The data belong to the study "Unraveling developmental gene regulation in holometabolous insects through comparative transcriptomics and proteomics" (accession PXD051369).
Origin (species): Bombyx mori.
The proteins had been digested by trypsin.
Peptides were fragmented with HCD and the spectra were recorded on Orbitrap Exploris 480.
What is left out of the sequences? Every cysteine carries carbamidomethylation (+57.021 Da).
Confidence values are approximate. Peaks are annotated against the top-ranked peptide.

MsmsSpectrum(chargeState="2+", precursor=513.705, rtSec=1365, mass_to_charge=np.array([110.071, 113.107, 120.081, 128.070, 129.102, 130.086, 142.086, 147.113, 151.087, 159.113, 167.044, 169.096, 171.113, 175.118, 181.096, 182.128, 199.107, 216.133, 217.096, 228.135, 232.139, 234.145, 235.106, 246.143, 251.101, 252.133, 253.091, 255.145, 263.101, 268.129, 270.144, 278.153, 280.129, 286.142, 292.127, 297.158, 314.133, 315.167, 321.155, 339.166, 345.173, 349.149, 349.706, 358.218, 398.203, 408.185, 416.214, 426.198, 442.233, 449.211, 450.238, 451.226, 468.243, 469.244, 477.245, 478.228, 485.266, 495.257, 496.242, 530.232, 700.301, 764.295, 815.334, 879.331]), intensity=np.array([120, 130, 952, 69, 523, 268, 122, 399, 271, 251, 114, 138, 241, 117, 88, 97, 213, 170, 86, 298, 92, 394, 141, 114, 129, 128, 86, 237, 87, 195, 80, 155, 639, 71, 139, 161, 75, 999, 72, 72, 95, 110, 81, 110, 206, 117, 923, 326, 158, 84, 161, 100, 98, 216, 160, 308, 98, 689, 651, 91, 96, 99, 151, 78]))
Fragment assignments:
110.071	H immonium
120.081	F immonium
129.102	y1-18
130.086	y1-17
147.113	y1
235.106	a2
263.101	b2
278.153	y2
530.232	y4
700.301	y6-64
764.295	y6
815.334	y7-64
879.331	y7
Sequences that fit:
1. FDSM(+15.99)HDMK (very high)
Modifications: oxidation on M4 | Calculated monoisotopic mass: 1025.3947 Da | Bond coverage: 5 of 7 | Species: Bombyx mori | Observed mass: 1025.395 Da